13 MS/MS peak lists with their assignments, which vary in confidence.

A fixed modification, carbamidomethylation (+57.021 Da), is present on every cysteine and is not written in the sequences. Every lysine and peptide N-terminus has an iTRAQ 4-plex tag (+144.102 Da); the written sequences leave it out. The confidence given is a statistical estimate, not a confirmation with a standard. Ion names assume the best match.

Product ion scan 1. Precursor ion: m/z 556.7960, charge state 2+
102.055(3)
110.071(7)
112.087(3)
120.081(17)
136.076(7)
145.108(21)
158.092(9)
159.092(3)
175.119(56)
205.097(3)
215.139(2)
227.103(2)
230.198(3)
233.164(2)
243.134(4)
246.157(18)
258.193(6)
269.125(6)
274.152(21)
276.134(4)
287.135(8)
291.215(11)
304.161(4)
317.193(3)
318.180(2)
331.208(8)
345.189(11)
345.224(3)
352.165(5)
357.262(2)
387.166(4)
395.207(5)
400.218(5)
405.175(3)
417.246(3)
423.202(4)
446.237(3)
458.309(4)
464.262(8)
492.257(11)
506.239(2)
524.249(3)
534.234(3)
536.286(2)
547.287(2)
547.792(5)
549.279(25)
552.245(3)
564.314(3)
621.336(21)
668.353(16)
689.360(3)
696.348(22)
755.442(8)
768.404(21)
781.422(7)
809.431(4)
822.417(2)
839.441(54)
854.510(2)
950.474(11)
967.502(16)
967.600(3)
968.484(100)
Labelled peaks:
E immonium 102.06
R-NH3 immonium 112.09
F immonium 120.08
intact tag 145.11
y1-NH3 158.09
y1 175.12
internal-FG 205.10
internal-IE-CO 215.14
internal-IE 243.13
a1 246.16
b1 274.15
internal-AFG 276.13
y2-NH3 287.14
y2 304.16
a2 317.19
internal-GFI 318.18
b2 345.19
internal-FGF 352.17
y3-NH3 400.22
y3 417.25
internal-AFGF 423.20
a3 464.26
b3 492.26
y4-NH3 547.29
precursor-H2O^2+ 547.79
b4 549.28
y4 564.31
y5 621.34
a5 668.35
b5 696.35
y6 768.40
b6 809.43
y7-NH3 822.42
y7 839.44
Peptide candidates:
1) EAFGFIER (0.99)

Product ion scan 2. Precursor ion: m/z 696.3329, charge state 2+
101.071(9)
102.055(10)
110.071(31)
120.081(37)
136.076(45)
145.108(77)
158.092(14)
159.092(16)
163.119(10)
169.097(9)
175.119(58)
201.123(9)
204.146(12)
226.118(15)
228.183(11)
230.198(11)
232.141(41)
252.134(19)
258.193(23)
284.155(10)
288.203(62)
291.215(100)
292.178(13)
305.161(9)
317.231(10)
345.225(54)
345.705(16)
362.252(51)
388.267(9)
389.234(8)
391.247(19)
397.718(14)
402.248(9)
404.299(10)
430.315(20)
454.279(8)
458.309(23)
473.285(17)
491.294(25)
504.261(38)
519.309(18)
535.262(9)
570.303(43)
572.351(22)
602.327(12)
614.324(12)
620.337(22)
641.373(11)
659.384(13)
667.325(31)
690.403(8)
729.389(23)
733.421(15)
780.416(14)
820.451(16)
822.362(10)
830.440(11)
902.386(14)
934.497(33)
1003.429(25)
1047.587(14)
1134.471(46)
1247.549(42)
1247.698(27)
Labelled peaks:
F immonium 120.08
intact tag 145.11
y1-NH3 158.09
y1 175.12
a1 230.20
b1 258.19
y2-NH3 305.16
b2 389.23
y4 570.30
y5-H2O 667.33
b6 822.36
y7 902.39
y8 1003.43
y9 1134.47
Peptide candidates:
1) LMTGCDFTFR (0.50)
2) IMTGCDFTFR (0.50)
Leucine and isoleucine cannot be told apart here.

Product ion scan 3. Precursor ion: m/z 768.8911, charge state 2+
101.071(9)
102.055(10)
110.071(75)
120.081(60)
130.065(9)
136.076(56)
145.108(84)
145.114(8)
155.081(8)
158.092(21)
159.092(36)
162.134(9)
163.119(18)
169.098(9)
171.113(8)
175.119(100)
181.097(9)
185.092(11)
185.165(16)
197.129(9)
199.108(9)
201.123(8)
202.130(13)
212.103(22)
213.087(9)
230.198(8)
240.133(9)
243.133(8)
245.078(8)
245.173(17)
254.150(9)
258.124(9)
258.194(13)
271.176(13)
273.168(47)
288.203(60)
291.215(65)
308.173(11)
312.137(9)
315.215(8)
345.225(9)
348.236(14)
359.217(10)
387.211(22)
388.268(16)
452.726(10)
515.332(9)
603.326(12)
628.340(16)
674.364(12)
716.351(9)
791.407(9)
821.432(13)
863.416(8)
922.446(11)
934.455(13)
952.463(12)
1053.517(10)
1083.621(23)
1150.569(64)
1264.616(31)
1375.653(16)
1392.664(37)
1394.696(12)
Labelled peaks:
Q immonium 101.07
E immonium 102.06
F immonium 120.08
intact tag 145.11
y1-NH3 158.09
W immonium 159.09
internal-PT-CO 171.11
y1 175.12
internal-PT-H2O 181.10
internal-PT 199.11
internal-NP 212.10
internal-EI 243.13
a1 245.17
internal-AW 258.12
y2-NH3 271.18
b1 273.17
y2 288.20
a2 359.22
b2 387.21
y4 603.33
y5 674.36
b5 716.35
y6 821.43
b6 863.42
b7 934.46
y7 952.46
y8 1053.52
y9 1150.57
y10 1264.62
Peptide candidates:
1) QNPTMFAWEIR (0.99)

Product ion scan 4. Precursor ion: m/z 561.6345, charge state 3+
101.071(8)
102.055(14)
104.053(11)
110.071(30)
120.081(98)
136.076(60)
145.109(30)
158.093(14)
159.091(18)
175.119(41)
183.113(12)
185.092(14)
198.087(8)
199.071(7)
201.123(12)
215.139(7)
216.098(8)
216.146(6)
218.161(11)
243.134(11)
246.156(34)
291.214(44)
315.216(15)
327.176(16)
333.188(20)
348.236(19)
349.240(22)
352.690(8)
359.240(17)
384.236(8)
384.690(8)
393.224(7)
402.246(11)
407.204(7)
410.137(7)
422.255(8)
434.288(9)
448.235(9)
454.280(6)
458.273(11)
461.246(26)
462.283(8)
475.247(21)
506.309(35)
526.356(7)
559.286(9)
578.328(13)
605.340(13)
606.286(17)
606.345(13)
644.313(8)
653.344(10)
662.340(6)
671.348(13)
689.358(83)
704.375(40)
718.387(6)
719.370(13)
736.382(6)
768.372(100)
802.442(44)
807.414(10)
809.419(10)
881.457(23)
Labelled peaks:
Q immonium 101.07
E immonium 102.06
M immonium 104.05
F immonium 120.08
intact tag 145.11
y1-NH3 158.09
y1 175.12
internal-QS-H2O 198.09
internal-IE-CO 215.14
internal-QS 216.10
a1 218.16
internal-IE 243.13
b1 246.16
y3 333.19
b2 359.24
internal-FM(ox)D 410.14
y4 461.25
b3 506.31
b4 653.34
y6-H2O 671.35
y6 689.36
b5-CH4SO 704.38
y12^2+ 719.37
b5 768.37
y7 802.44
b6 881.46
Peptide candidates:
1) TIFM(ox)DLIEVQSAR (0.99)

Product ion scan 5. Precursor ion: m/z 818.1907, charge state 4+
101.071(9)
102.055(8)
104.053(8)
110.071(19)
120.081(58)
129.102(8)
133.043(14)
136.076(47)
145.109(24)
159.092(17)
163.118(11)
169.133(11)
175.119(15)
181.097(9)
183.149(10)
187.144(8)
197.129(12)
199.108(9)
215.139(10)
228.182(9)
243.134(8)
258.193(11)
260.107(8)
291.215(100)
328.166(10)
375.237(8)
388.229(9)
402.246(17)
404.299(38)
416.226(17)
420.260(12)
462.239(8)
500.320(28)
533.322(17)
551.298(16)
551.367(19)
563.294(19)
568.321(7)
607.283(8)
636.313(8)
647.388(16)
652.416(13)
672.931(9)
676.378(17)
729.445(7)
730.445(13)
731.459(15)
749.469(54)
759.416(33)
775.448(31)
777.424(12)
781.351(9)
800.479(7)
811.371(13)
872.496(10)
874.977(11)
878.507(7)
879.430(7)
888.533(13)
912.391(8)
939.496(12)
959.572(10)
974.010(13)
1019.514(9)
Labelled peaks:
Q immonium 101.07
E immonium 102.06
F immonium 120.08
C(cam) immonium 133.04
intact tag 145.11
internal-PT-H2O 181.10
internal-PT 199.11
internal-LE-CO 215.14
internal-LE 243.13
b1 258.19
y1 291.22
y5^2+ 375.24
internal-KD 388.23
y2 404.30
b3 500.32
y3 551.37
b4 647.39
y4 652.42
b9^2+ 672.93
b10^2+ 730.45
y5-H2O 731.46
y5 749.47
b5 775.45
b12^2+ 874.98
y6 878.51
b6 888.53
b13^2+ 939.50
b7 959.57
b14^2+ 1019.51
Peptide candidates:
1) LLEFQLALKDCEECIQLEPTFIK (0.99)

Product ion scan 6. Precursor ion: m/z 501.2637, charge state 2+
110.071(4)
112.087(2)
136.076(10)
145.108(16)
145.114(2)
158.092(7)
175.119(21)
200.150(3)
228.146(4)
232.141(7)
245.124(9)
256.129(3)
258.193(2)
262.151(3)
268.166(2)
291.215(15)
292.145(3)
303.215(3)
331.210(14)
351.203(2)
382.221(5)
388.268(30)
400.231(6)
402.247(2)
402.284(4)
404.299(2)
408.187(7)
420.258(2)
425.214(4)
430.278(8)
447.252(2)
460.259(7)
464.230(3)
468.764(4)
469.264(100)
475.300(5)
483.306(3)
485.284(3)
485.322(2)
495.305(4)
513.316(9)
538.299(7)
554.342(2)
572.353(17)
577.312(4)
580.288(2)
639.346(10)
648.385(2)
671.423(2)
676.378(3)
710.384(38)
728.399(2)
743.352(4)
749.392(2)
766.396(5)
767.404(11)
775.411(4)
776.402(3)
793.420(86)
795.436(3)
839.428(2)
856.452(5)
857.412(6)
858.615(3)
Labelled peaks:
R-NH3 immonium 112.09
Y immonium 136.08
intact tag 145.11
y1-NH3 158.09
y1 175.12
y2-NH3 245.12
y2 262.15
b1 292.15
b3-CH4SO 400.23
y3-NH3 408.19
y3 425.21
b3 464.23
precursor-CH4SO^2+ 469.26
b4-CH4SO 513.32
y4 538.30
b4 577.31
y5 639.35
b5-CH4SO 676.38
y6 710.38
Peptide candidates:
1) M(ox)ATLYSR (0.99)

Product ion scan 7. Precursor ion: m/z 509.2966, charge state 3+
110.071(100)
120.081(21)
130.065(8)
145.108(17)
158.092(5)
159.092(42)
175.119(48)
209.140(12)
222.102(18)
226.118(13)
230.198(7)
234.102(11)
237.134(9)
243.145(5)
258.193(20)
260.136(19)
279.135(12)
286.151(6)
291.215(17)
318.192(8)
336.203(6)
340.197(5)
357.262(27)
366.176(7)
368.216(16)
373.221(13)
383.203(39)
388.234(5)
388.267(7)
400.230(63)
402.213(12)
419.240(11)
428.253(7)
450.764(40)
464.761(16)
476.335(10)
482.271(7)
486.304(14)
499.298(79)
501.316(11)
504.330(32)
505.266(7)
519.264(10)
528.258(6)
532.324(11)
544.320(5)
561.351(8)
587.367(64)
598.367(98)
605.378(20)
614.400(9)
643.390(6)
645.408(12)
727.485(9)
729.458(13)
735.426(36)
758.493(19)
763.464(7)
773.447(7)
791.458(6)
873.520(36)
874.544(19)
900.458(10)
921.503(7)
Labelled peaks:
H immonium 110.07
F immonium 120.08
intact tag 145.11
y1-NH3 158.09
W immonium 159.09
y1 175.12
internal-HV-CO 209.14
internal-PQ 226.12
a1 230.20
internal-HV 237.13
b1 258.19
y2-NH3 286.15
internal-HVV 336.20
b2 357.26
y6^2+ 368.22
y3-NH3 383.20
y3 400.23
b6^2+ 464.76
a3 476.34
y4-NH3 482.27
y4 499.30
b3 504.33
b4-H2O 587.37
y5 598.37
b4 605.38
y6 735.43
a5 763.46
b5-H2O 773.45
b5 791.46
y7 921.50
Peptide candidates:
1) LVFTWHVVPQR (0.99)

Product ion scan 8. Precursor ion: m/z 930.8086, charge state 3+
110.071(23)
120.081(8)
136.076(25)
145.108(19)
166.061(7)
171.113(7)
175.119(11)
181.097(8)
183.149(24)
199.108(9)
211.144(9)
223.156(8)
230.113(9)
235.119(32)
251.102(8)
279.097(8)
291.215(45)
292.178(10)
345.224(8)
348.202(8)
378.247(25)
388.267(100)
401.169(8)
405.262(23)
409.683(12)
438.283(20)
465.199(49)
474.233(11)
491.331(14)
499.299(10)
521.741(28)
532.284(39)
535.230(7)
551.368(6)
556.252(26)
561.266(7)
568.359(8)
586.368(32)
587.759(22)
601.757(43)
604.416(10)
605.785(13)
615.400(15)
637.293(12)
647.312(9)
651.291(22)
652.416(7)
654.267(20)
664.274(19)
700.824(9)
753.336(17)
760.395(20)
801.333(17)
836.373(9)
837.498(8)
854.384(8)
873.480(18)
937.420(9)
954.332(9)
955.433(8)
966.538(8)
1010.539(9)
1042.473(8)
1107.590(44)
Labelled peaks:
H immonium 110.07
intact tag 145.11
y1 175.12
internal-TGA 230.11
internal-LPH 348.20
b5^2+ 401.17
b6^2+ 465.20
b7^2+ 521.74
y6 532.28
b3 535.23
b8^2+ 601.76
y7 647.31
b9^2+ 651.29
b4 664.27
b10^2+ 700.82
y8 760.40
b5 801.33
y9 873.48
y10 1010.54
b7 1042.47
y11 1107.59
Peptide candidates:
1) TCEEHQLCVVAVLPHILDTGAAGR (0.99)

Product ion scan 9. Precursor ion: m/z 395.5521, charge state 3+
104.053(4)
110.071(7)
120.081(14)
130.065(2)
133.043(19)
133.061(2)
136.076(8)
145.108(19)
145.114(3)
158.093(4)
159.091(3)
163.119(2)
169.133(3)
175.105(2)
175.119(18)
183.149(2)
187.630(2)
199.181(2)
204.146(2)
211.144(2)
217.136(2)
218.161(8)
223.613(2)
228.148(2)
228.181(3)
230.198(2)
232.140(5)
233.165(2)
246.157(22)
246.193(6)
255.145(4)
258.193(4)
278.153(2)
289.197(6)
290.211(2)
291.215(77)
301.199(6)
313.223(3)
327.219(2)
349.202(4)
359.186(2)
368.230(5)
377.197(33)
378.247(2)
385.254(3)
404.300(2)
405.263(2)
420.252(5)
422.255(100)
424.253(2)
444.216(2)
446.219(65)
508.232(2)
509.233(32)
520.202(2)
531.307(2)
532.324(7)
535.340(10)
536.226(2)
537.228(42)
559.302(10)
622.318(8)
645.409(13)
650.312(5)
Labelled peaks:
M immonium 104.05
C(cam) immonium 133.04
intact tag 145.11
a1 218.16
b1 246.16
y1 291.22
a2 349.20
b2-H2O 359.19
b2 377.20
y2 422.26
a3 509.23
y3 535.34
b3 537.23
a4 622.32
b4 650.31
Peptide candidates:
1) TMCLIMK (0.99)

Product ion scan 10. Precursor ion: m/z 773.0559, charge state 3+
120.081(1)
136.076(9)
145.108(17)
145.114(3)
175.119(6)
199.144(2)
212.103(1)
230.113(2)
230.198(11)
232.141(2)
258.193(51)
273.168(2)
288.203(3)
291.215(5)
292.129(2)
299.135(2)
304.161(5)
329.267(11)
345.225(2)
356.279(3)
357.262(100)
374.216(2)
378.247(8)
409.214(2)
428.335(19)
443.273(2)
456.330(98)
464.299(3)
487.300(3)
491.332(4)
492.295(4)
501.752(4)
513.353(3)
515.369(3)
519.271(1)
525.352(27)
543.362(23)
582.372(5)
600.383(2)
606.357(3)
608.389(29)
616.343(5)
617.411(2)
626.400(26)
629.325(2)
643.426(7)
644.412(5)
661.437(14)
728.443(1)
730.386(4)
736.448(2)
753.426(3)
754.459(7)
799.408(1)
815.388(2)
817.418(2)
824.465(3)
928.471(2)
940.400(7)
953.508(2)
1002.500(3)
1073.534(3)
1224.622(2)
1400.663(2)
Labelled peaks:
F immonium 120.08
Y immonium 136.08
intact tag 145.11
b1 273.17
y1 291.22
b2 374.22
y2 378.25
b3 487.30
y3 491.33
y4 606.36
b4 616.34
b5 730.39
y5 753.43
b6-H2O 799.41
b6 817.42
y6 824.47
y7 953.51
b8 1002.50
b9 1073.53
Peptide candidates:
1) QTIENSQGAYQEAFDISK (0.90)

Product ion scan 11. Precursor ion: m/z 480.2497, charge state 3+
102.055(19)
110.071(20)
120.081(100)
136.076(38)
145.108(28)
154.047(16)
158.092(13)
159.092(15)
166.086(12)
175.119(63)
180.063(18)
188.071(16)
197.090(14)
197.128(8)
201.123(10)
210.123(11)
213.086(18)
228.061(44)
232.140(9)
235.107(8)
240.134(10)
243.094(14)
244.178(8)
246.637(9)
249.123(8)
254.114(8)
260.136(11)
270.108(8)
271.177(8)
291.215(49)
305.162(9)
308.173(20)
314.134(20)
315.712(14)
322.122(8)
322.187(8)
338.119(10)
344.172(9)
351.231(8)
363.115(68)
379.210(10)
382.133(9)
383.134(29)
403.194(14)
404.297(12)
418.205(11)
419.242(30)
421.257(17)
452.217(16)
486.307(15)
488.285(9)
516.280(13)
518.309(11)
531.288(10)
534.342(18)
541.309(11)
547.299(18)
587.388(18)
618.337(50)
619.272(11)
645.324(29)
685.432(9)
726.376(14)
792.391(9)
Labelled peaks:
E immonium 102.06
F immonium 120.08
intact tag 145.11
y1-NH3 158.09
y1 175.12
y3^2+ 210.12
y2-NH3 305.16
y2 322.19
b2 403.19
y3 419.24
a3 488.29
b3 516.28
y4 518.31
b4 645.32
b5 792.39
Peptide candidates:
1) EELEFEVPFR (0.99)

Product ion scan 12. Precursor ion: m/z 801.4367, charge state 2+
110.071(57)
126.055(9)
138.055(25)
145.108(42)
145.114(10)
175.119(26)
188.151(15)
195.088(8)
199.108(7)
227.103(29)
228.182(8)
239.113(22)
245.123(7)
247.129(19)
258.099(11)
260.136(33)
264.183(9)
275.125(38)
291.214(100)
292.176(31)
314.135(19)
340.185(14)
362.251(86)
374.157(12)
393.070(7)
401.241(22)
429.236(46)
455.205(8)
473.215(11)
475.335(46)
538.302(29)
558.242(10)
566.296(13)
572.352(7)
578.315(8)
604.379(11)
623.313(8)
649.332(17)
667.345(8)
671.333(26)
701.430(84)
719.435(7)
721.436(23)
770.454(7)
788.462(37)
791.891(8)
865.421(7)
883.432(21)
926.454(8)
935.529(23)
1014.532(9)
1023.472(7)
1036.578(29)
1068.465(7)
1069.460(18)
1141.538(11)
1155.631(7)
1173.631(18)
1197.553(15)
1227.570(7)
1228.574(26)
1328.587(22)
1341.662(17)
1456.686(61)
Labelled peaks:
H immonium 110.07
intact tag 145.11
internal-PE-CO 199.11
internal-PE 227.10
internal-HT 239.11
internal-HH-CO 247.13
a1 264.18
internal-HH 275.13
y1 291.21
b1 292.18
internal-SPE 314.14
internal-PEI 340.19
y2 362.25
a2 401.24
b2 429.24
internal-HTFS 473.22
y3 475.34
a3 538.30
b3 566.30
y9-H2O^2+ 578.32
y4 604.38
b4-H2O 649.33
b4 667.35
y5 701.43
y6-H2O 770.45
y6 788.46
b6-H2O 883.43
y7 935.53
y8 1036.58
y9-H2O 1155.63
y9 1173.63
Peptide candidates:
1) FHHTFSPEIAK (0.99)

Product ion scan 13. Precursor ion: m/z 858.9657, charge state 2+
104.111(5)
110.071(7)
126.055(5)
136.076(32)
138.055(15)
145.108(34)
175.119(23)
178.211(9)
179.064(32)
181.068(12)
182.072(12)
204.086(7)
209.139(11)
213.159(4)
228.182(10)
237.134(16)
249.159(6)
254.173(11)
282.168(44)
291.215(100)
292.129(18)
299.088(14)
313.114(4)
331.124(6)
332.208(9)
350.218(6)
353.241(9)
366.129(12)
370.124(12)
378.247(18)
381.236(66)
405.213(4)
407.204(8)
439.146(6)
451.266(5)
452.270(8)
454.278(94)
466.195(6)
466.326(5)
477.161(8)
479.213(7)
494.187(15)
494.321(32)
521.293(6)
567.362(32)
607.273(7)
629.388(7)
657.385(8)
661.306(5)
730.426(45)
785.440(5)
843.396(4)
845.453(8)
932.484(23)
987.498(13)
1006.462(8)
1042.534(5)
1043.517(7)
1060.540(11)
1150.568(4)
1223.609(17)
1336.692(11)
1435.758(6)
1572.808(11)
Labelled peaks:
H immonium 110.07
Y immonium 136.08
intact tag 145.11
internal-VI 213.16
a1 254.17
b1 282.17
y1 291.22
internal-YQ 292.13
internal-QSD-H2O 313.11
internal-QSD 331.12
a2 353.24
internal-SDY 366.13
b2 381.24
internal-IYQ 405.21
y2 454.28
a3 466.33
internal-SDYL 479.21
internal-YQSD 494.19
b3 494.32
y3 567.36
a4 629.39
b4 657.39
y4 730.43
b5 785.44
y5 845.45
y6 932.48
b7 987.50
y7-H2O 1042.53
y7-NH3 1043.52
y7 1060.54
b8 1150.57
y8 1223.61
y9 1336.69
y10 1435.76
Peptide candidates:
1) HVIYQSDYLYK (0.99)

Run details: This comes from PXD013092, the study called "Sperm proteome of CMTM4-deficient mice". Origin (species): Mus musculus. The protease here was trypsin. Run on Q Exactive.